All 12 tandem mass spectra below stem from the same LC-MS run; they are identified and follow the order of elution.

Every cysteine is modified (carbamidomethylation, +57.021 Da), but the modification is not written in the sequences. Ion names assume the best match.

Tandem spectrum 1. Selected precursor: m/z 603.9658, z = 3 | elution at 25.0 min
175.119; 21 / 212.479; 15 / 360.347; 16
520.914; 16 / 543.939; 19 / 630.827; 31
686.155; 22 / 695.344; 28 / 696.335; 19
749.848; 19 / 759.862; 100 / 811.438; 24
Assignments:
- 175.119: y1
- 630.827: y10++
- 695.344: y11++
- 759.862: y12++
- 811.438: y6
Hits:
#1 YKEEAQSYKEEHLR: 90%

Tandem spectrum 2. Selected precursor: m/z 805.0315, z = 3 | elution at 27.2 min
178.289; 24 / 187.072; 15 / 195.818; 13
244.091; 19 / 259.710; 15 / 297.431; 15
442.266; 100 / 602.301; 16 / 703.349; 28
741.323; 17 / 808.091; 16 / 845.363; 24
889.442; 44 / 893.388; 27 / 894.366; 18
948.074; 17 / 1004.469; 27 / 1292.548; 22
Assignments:
- 187.072: b2
- 244.091: internal-DQ
- 442.266: y4
- 602.301: y5
- 703.349: y6
- 889.442: y8
- 893.388: y15++
- 1004.469: y9
- 1292.548: y11
Hits:
#1 ADQQGKPHCVCQDSVTCPPTK: 90%

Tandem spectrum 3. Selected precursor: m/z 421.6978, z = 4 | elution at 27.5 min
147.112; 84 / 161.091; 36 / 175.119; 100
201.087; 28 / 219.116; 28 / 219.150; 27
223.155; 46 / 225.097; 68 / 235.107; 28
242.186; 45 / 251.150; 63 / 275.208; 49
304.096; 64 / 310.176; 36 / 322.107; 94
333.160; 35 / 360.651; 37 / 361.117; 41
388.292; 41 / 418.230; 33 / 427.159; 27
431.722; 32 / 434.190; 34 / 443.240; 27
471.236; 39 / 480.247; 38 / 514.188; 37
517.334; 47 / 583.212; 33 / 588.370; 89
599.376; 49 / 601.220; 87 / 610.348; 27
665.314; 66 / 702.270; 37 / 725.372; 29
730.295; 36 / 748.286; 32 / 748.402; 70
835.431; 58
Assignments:
- 147.112: y1
- 161.091: a2
- 275.208: y2
- 361.117: internal-CAE
- 388.292: y3
- 427.159: internal-HSSD
- 517.334: y4
- 588.370: y5
- 702.270: b7
- 748.402: y6
- 835.431: y7
Hits:
#1 TSSHSSDFSCAELKK: 99%

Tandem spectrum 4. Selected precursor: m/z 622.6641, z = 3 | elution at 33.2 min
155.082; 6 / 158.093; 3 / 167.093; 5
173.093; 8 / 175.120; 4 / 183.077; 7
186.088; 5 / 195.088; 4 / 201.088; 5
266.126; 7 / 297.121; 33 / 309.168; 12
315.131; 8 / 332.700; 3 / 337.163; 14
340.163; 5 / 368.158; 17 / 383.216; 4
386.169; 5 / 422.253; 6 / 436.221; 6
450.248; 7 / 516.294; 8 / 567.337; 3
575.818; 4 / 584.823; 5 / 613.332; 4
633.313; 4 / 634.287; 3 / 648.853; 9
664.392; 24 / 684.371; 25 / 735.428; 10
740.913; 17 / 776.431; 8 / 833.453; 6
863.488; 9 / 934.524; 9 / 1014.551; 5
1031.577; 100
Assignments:
- 158.093: y1-NH3
- 167.093: internal-GH-CO
- 173.093: a2
- 175.120: y1
- 183.077: b2-H2O
- 186.088: internal-AN
- 195.088: internal-GH
- 201.088: b2
- 266.126: internal-AGH
- 297.121: b3-H2O
- 315.131: b3
- 332.700: y6++
- 337.163: internal-AAGH
- 368.158: b4-H2O
- 383.216: y3
- 386.169: b4
- 516.294: y10++
- 567.337: y5
- 584.823: y11++
- 613.332: y12++
- 648.853: y13++
- 664.392: y6
- 684.371: y14++
- 735.428: y7
- 740.913: y15++
- 776.431: y16++
- 833.453: y17++
- 863.488: y8
- 934.524: y9
- 1014.551: y10-NH3
- 1031.577: y10
Hits:
#1 EANALAAGHPAQAPAIHAR: 99%

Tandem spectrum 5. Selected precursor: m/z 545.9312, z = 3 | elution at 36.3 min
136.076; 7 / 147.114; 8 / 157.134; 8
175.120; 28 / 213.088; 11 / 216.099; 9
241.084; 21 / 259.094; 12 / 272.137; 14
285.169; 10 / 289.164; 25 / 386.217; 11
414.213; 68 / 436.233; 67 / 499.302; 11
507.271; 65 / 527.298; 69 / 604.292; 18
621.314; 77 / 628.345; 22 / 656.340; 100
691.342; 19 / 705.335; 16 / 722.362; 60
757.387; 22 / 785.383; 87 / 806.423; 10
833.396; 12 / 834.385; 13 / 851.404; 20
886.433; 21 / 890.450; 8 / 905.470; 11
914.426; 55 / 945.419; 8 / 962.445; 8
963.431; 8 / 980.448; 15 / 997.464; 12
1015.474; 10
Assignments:
- 175.120: y1
- 216.099: internal-TN
- 241.084: internal-EE-H2O
- 259.094: internal-EE
- 272.137: y2-NH3
- 285.169: b2
- 289.164: y2
- 386.217: a3
- 414.213: b3
- 436.233: y3
- 499.302: a4
- 507.271: y4
- 527.298: b4
- 604.292: y5-NH3
- 621.314: y5
- 628.345: a5
- 656.340: b5
- 705.335: y6-NH3
- 722.362: y6
- 757.387: a6
- 785.383: b6
- 833.396: y7-H2O
- 834.385: y7-NH3
- 851.404: y7
- 886.433: a7
- 914.426: b7
- 962.445: y8-H2O
- 963.431: y8-NH3
- 980.448: y8
- 997.464: b8-H2O
- 1015.474: b8
Hits:
#1 RQELEEETNAFNR: 99%

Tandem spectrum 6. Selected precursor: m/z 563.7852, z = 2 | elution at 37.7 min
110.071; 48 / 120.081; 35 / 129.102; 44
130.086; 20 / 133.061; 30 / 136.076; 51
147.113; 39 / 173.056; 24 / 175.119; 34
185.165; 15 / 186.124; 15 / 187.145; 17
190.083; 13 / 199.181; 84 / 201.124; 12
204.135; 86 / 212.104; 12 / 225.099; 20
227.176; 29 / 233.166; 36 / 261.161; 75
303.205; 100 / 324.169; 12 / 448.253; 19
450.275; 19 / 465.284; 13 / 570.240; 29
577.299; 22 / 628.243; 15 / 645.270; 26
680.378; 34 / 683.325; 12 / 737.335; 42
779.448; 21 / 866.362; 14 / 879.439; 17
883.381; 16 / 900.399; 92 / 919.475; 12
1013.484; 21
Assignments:
- 136.076: Y immonium
- 175.119: y1
- 199.181: a2
- 227.176: b2
- 448.253: y4
- 577.299: y5
- 737.335: y6
- 883.381: y7-NH3
- 900.399: y7
- 1013.484: y8
Hits:
#1 ILYCEVSSR: 99%

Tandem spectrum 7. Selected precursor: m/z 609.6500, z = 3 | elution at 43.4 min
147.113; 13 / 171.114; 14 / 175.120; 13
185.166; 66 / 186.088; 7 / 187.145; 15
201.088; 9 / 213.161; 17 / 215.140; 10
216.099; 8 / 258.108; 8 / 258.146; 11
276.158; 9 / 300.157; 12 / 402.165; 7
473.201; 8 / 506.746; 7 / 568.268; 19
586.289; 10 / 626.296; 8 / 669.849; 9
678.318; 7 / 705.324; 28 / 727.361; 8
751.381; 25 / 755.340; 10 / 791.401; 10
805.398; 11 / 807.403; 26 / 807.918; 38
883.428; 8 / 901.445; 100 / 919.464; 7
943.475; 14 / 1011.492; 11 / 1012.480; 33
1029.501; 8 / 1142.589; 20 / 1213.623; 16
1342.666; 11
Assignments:
- 147.113: y1
- 171.114: internal-LG
- 185.166: a2
- 213.161: b2
- 216.099: internal-SQ
- 258.108: internal-QE
- 258.146: y2-H2O
- 276.158: y2
- 402.165: internal-GSQE
- 506.746: y8-NH3++
- 568.268: y4
- 626.296: internal-PVHYE
- 705.324: y5
- 727.361: y12-NH3++
- 755.340: internal-PVHYEE
- 883.428: y7-H2O
- 901.445: y7
- 1011.492: y8-H2O
- 1012.480: y8-NH3
- 1029.501: y8
- 1142.589: y9
- 1213.623: y10
- 1342.666: y11
Hits:
#1 VLGSQEALQPVHYEEK: 99%
Probable co-eluting peptide: EAVQLMAEAEK (2+, m/z 609.81): b2 201.088, b3 300.157, y6 678.318, y7 791.401, y8 919.464

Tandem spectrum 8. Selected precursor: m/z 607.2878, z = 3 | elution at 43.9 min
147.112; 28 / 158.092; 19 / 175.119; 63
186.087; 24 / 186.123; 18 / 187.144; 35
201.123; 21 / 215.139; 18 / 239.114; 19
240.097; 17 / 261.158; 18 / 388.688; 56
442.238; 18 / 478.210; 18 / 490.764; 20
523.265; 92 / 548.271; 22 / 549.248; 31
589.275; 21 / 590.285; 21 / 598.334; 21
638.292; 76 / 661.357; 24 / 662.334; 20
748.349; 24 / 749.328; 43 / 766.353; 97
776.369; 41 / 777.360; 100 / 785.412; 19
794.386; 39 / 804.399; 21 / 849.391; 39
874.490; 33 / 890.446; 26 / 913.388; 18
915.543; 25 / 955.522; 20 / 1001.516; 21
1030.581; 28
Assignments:
- 158.092: y1-NH3
- 175.119: y1
- 239.114: b2-H2O
- 240.097: b2-NH3
- 388.688: b7-H2O++
- 478.210: b4-NH3
- 523.265: y4
- 549.248: b5-NH3
- 638.292: y5
- 662.334: b6-NH3
- 749.328: y6-NH3
- 766.353: y6
- 776.369: b7-H2O
- 777.360: b7-NH3
- 794.386: b7
- 849.391: y7-CH4SO
- 890.446: b8-NH3
- 913.388: y7
Hits:
#1 QQTHALDIM[+15.9949]QDSFNR: 90%

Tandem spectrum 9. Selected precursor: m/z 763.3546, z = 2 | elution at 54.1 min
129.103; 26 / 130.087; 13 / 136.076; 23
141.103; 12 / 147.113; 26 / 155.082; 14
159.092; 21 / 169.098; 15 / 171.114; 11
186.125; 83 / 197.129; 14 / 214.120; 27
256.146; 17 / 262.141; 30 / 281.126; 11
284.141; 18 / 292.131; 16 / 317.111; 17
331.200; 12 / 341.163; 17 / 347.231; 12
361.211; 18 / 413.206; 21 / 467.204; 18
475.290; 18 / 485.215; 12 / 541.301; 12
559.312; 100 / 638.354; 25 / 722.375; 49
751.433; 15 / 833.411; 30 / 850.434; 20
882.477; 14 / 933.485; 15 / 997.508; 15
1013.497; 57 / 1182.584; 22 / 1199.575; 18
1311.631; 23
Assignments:
- 129.103: y1-H2O
- 130.087: y1-NH3
- 136.076: Y immonium
- 147.113: y1
- 155.082: internal-GP
- 159.092: W immonium
- 256.146: internal-PW-CO
- 262.141: y2
- 284.141: internal-PW
- 292.131: internal-YQ
- 341.163: internal-GPW
- 361.211: y3
- 413.206: internal-PTVD
- 541.301: y5-H2O
- 559.312: y5
- 722.375: y6
- 833.411: y7-NH3
- 850.434: y7
- 1013.497: y8
- 1199.575: y9
Hits:
#1 GDGPWYQYPTVDK: 99%
Probable co-eluting peptide: NVEGQDMLYQSLK (2+, m/z 762.87): b2 214.120, y3 347.231, y4 475.290, y5 638.354, y6 751.433, y7 882.477, y8 997.508, y10 1182.584, y11 1311.631

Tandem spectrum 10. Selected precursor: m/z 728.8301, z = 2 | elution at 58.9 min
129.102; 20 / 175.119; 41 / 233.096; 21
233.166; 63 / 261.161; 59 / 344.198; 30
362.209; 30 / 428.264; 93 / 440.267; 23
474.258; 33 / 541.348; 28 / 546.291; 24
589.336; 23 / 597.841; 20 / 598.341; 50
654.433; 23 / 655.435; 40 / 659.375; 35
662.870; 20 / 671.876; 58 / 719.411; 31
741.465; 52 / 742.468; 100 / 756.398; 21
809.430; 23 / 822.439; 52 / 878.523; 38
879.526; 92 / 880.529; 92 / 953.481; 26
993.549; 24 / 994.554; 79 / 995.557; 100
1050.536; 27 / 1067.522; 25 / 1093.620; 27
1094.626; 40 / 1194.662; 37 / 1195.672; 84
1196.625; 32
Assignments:
- 175.119: y1
- 233.096: a2
- 546.291: y4
- 659.375: y5
- 822.439: y6
- 953.481: y7
- 1067.522: y8
Hits:
#1 EMENMYIEELR: 90%
Probable co-eluting peptide: IFTVDHSLLPVGR (2+, m/z 727.41): b2 261.161, b3 362.209, y4 428.264, y5 541.348, y6 654.433, y7 741.465, y8 878.523, y9 993.549

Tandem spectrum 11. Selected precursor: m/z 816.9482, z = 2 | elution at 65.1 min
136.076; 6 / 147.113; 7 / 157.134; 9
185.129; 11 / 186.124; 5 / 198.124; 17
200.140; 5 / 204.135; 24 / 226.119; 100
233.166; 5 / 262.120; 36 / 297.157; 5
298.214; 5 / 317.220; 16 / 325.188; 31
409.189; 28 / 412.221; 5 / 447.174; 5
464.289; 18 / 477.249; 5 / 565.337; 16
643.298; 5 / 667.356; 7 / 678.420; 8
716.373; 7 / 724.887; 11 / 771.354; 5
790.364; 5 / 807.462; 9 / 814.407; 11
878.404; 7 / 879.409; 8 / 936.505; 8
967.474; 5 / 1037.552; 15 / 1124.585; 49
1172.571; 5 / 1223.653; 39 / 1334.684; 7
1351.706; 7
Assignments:
- 147.113: y1
- 157.134: a2
- 185.129: b2
- 186.124: y2-H2O
- 198.124: internal-PQ-CO
- 204.135: y2
- 226.119: internal-PQ
- 297.157: internal-APQ
- 317.220: y3
- 325.188: internal-PQV
- 412.221: internal-PQVS
- 447.174: internal-STEE
- 464.289: y4
- 565.337: y5
- 667.356: y12-H2O++
- 678.420: y6
- 716.373: y13-NH3++
- 724.887: y13++
- 807.462: y7
- 936.505: y8
- 1037.552: y9
- 1124.585: y10
- 1223.653: y11
- 1334.684: y12-NH3
- 1351.706: y12
Hits:
#1 IAPQVSTEELTFLGK: 99%

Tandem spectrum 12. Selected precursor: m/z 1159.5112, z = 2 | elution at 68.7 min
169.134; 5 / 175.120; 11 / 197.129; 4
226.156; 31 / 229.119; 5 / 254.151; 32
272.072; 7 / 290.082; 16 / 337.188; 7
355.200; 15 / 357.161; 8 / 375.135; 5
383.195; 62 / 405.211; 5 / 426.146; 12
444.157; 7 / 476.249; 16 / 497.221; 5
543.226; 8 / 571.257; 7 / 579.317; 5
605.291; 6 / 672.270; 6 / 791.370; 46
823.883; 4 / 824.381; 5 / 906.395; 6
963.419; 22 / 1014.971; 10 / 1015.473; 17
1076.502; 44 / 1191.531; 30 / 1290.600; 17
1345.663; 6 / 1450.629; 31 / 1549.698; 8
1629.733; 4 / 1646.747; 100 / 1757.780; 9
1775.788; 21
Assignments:
- 169.134: internal-PV-CO
- 175.120: y1
- 197.129: internal-PV
- 229.119: internal-VE
- 254.151: internal-PGV
- 272.072: b2-H2O
- 290.082: b2
- 357.161: internal-PVC
- 375.135: internal-CVD
- 383.195: internal-PGVE
- 405.211: y3
- 426.146: b4-H2O
- 444.157: b4
- 476.249: y4
- 543.226: b5
- 571.257: internal-PVCVD
- 579.317: internal-PGVEPV
- 605.291: y5
- 672.270: b6
- 791.370: y6
- 823.883: y14++
- 824.381: y14++ M+1
- 906.395: y7
- 963.419: y8
- 1014.971: y18++
- 1015.473: y18++ M+1
- 1076.502: y9
- 1191.531: y10
- 1290.600: y11
- 1450.629: y12
- 1549.698: y13
- 1629.733: y14-NH3
- 1646.747: y14
- 1757.780: y15-H2O
- 1775.788: y15
Hits:
#1 ECPGVEPVCVDLGDWEATER: 99%

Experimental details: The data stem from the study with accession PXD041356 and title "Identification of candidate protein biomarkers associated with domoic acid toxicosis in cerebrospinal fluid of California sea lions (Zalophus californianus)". Organism: Zalophus californianus. Enzyme used for proteolysis: trypsin. MS/MS acquired on Orbitrap Fusion Lumos.